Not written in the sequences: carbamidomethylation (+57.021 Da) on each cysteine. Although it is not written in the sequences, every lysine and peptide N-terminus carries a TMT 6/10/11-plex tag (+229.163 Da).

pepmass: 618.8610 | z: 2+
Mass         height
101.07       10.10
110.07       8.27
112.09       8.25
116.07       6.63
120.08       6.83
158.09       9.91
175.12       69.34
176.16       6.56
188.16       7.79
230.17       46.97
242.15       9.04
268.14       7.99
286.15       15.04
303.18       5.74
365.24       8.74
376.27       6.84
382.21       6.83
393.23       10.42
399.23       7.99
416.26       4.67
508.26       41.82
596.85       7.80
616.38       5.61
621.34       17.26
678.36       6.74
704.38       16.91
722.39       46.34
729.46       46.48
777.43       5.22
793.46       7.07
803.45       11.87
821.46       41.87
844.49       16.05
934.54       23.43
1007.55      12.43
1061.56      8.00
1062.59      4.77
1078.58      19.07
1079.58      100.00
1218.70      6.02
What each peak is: {"175.12": "y1+", "303.18": "y2+", "416.26": "y3+", "616.38": "y5+", "729.46": "y6+", "365.24": "y6++", "844.49": "y7+", "393.23": "b1+", "508.26": "b2+", "621.34": "b3+", "722.39": "b4+", "821.46": "b5+", "934.54": "b6+", "158.09": "y1-NH3+", "286.15": "y2-NH3+", "399.23": "y3-NH3+", "704.38": "b4-H2O+", "803.45": "b5-H2O+", "793.46": "a5+", "242.15": "LQ internal", "101.07": "immonium Q", "112.09": "immonium R-NH3", "230.17": "tag ion"}
Top candidate: YDLTVLQR
Match confidence: secure, 99%
Modified residues: only the fixed ones | Elemental formula: C53[13C]4H94N13[15N]O16 | Calculated monoisotopic mass: 1235.7077 Da | Error: -0.2 ppm | Share of listed intensity explained: 68% | Backbone bonds with an ion: 7 of 7 | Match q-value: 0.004 | Observed mass: 1235.707 Da | Residues whose order the peaks leave open: none

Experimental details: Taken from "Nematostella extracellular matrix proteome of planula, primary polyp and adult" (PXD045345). Sample species: Nematostella vectensis. Sample conditions: material: decellularized mesoglea (extracellular matrix). Proteins were subjected to digestion with trypsin. The instrument used was Q Exactive.